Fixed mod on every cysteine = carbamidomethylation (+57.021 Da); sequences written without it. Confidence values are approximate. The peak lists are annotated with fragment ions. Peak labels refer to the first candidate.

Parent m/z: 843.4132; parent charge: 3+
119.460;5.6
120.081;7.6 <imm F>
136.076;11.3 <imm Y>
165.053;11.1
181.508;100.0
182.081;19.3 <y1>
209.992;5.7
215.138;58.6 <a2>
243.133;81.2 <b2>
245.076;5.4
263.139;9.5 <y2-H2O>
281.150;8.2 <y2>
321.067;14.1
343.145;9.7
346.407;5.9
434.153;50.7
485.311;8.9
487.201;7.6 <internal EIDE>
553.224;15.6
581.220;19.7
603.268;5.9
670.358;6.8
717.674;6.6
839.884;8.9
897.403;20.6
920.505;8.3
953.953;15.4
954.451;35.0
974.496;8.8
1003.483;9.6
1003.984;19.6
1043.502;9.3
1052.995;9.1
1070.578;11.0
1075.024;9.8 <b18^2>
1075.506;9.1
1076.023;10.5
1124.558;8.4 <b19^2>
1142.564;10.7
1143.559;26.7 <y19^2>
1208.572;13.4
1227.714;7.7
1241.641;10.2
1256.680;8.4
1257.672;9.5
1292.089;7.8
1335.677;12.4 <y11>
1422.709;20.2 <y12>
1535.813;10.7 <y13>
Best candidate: LEIDEETYLSSFKPHLMDVVY (strong)
Matched intensity: 36%; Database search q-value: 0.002; Source protein: Exosome RNA helicase MTR4 (MTREX, P42285); Position in protein: 951-971; Observed mass: 2527.218 Da; Peptide ends: one end was not made by the enzyme

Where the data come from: Biological source: Homo sapiens. The sample: strain: HEK293T; material: cells; genotype: overexpression of FLAG-tagged LARS; extract: anti-FLAG affinity purification, in-gel digest of LARS band. Digest: trypsin. Spectra were acquired on Orbitrap Eclipse.